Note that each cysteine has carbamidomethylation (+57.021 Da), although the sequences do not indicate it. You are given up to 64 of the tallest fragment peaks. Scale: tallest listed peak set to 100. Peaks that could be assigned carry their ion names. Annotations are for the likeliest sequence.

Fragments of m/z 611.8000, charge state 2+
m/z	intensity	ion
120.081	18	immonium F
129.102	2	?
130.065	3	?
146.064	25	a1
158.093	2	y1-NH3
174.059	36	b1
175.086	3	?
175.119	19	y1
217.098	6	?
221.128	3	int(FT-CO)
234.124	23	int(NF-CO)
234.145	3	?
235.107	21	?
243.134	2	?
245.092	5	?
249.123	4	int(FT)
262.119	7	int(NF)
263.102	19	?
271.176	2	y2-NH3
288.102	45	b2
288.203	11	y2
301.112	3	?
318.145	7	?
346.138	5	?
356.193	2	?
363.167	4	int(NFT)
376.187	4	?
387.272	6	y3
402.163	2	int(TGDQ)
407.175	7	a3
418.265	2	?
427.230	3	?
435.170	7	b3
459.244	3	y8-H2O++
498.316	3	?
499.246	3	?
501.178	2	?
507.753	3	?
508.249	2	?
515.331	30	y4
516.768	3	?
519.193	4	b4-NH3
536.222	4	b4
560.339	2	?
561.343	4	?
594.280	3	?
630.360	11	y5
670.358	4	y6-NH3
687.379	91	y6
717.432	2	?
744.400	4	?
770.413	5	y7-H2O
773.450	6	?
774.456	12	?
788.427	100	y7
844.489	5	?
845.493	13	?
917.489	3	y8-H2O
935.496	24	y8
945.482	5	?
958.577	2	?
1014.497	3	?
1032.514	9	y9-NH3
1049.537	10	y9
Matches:
* [Acetyl]-MNFTGDQVLR, almost certain, 99%
Elemental formula: C52H83N15O17S; Monoisotopic mass: 1221.5812 Da; Precursor mass error: +3.5 ppm; Backbone bonds with an ion: 9 of 9; Source protein: Carboxypeptidase A5 (CPA5, Q8WXQ8); Neutral mass: 1221.585 Da

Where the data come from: The sample material stems from Homo sapiens. Method used for fragmentation: HCD.